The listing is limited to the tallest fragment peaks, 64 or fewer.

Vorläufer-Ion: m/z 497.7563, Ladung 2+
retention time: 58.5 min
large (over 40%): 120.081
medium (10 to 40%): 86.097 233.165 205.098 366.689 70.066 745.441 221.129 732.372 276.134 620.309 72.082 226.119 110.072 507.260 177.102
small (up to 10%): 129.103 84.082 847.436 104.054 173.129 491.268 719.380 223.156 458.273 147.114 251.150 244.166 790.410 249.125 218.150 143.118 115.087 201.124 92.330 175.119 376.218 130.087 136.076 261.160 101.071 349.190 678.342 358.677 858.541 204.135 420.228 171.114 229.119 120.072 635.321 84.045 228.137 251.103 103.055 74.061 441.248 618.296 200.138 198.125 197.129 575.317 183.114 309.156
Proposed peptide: FGAVEAAMAK
Match probability: 99%
Also possible: -
Modified residues: none; Molecular formula: C44H71N11O13S; Calculated mass: 993.4954 Da; Precursor mass error: +2.7 ppm; Protein: Prostaglandin E synthase 2 (Ptges2, Q8BWM0); Protein positions: 269-278; Protein's organism: Mus musculus; Precursor neutral mass: 993.498 Da
Annotated peaks:
V immonium: 72.082
E-H2O immonium: 84.045
K-NH3 immonium: 84.082
M immonium: 104.054
F immonium: 120.081
y1-H2O: 129.103
y1-NH3: 130.087
internal AV-CO: 143.118
y1: 147.114
internal AV: 171.114
a2: 177.102
y2-H2O: 200.138
y2-NH3: 201.124
b2: 205.098
y2: 218.150
internal GAV: 228.137
internal VE: 229.119
b3: 276.134
y3: 349.190
y4: 420.228
y5: 491.268
y6: 620.309
y7: 719.380
y8: 790.410
y9: 847.436
Probably mixed in: FIPQMTAGK, charge 2, m/z 496.77; its peaks: y2 204.135, b2 261.160, y4 376.218, y5 507.260, y6 635.321, y7 732.372

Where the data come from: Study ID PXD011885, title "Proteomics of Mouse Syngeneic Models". Organism: Mus musculus. Sample conditions: strain: RENCA; tumor type: renal cancer; extract: membrane-enriched fraction. Digestion of the proteins employed trypsin. The peptide ions were fragmented by HCD; the mass spectrometer was Q Exactive.